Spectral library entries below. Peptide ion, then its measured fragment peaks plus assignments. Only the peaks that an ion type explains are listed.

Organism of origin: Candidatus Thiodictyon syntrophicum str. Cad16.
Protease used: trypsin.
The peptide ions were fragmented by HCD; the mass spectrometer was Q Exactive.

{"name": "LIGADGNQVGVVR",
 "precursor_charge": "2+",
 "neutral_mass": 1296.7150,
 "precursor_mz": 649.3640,
 "ms2": [[1071.553,1.00,"y11"],[1014.539,0.09,"y10"],[943.495,0.38,"y9"],[828.469,0.38,"y8"],[430.277,0.31,"y4"],[284.196,0.12,"b3"],[242.150,0.10,"int. IGA"],[228.135,0.05,"int. QV"],[227.175,0.16,"b2"],[199.180,0.94,"a2"],[175.119,0.11,"y1"]]}
ID confidence: confident

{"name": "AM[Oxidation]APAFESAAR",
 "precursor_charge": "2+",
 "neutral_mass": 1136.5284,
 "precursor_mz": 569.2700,
 "ms2": [[919.464,0.63,"y9"],[848.429,1.00,"y8"],[680.339,0.13,"y6"],[537.272,0.10,"parent-CH4SO^2+"],[404.224,0.12,"y4"],[290.117,0.10,"b3"],[219.080,0.76,"b2"],[175.119,0.08,"y1"],[169.097,0.09,"int. AP"],[155.081,0.13,"b2-CH4SO"],[141.102,0.11,"int. AP-CO"]]}
ID confidence: confident

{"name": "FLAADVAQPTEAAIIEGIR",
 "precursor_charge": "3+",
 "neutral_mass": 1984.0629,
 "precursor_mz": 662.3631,
 "ms2": [[1169.649,0.58,"y11"],[971.553,0.29,"y9"],[842.509,0.58,"y8"],[771.470,0.69,"y7"],[700.434,0.31,"y6"],[617.330,0.23,"b6"],[587.351,0.89,"y5"],[585.327,0.21,"y11^2+"],[474.266,0.51,"y4"],[345.224,0.56,"y3"],[332.196,0.20,"b3"],[261.159,0.59,"b2"],[233.164,0.91,"a2"],[175.119,0.10,"y1"],[171.113,0.10,"int. VA"],[120.081,1.00,"F immonium"]]}
ID confidence: confident